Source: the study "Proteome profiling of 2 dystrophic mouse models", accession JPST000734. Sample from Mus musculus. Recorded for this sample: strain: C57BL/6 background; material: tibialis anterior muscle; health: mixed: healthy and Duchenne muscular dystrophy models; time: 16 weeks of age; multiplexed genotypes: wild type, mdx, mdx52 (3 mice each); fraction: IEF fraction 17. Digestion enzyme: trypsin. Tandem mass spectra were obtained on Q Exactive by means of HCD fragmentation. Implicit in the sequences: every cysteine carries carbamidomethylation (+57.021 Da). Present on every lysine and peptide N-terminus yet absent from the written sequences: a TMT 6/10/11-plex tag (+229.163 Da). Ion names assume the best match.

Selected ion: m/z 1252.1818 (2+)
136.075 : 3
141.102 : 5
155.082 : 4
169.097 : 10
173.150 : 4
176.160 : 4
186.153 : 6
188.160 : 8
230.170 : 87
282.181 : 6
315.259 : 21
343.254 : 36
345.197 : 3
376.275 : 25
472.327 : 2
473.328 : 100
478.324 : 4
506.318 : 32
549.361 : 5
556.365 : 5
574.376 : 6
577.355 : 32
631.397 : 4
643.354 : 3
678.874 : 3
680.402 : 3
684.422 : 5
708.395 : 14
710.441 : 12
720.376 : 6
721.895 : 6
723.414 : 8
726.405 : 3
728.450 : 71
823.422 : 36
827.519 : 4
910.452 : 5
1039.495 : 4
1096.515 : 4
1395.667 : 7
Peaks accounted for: 376.275 y1+; 473.328 y2+; 574.376 y3+; 631.397 y4+; 728.450 y5+; 827.519 y6+; 343.254 b1+; 506.318 b2+; 577.355 b3+; 708.395 b4+; 823.422 b5+; 910.452 b6+; 1039.495 b7+; 1096.515 b8+; 1395.667 b11+; 556.365 y3-H2O+; 710.441 y5-H2O+; 315.259 a1+; 478.324 a2+; 549.361 a3+; 680.402 a4+; 141.102 PA-CO internal; 155.082 PG internal; 169.097 PA internal; 282.181 PAL internal; 136.075 imm. Y; 230.170 intact tag
Top candidate: IYAMN[+0.9840]SEGLGEPALVPGTPK - firm, 99%
Modified residues: deamidation on N5 | Elemental formula: C107[13C]8H185N23[15N]2O34S | Calculated mass: 2502.3446 Da | Error: +1.8 ppm | Backbone bonds with an ion: 15 of 19 | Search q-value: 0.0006 | Measured neutral mass: 2502.349 Da